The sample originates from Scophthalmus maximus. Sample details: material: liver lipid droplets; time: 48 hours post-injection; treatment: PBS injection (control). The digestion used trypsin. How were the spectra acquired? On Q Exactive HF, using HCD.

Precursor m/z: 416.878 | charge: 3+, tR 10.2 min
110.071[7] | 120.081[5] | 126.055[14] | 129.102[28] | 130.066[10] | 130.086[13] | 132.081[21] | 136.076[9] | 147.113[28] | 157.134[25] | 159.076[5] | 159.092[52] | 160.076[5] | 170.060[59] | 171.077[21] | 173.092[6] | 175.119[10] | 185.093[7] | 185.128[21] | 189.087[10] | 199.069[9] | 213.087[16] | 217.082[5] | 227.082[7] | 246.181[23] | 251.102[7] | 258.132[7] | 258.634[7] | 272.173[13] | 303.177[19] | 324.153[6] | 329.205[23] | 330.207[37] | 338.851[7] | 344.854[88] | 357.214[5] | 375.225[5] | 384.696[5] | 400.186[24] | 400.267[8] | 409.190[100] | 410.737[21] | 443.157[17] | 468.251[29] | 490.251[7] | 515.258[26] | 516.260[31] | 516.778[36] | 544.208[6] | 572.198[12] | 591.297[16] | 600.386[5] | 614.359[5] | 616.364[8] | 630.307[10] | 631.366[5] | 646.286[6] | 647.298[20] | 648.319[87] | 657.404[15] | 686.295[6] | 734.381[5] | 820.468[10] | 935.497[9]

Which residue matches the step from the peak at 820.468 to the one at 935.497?
Here the gap is 115.029, a match for aspartate (D) with its residue mass of 115.027.

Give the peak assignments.
y1 +R = 175.119, y2 +P = 272.173, y3 +K = 400.267, y5 +SL = 600.386, y6 +G = 657.404, y6++ = 329.205, y7 +Y = 820.468, y7++ = 410.737, y8 +D = 935.497, y8++ = 468.251, y9++ +P = 516.778, y9+++ = 344.854, b2 +ES = 217.082, b2-H2O = 199.069, a2 = 189.087, imm Y = 136.076

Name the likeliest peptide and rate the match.
ESPDYGSLKPR
Probability: 99%
Alternative assignments: none found
Probably co-isolated: WGTDEVK [z=2] - y1 = 147.113, y2 = 246.181, y3 = 375.225, y4 = 490.251, y5 = 591.297, y6 = 648.319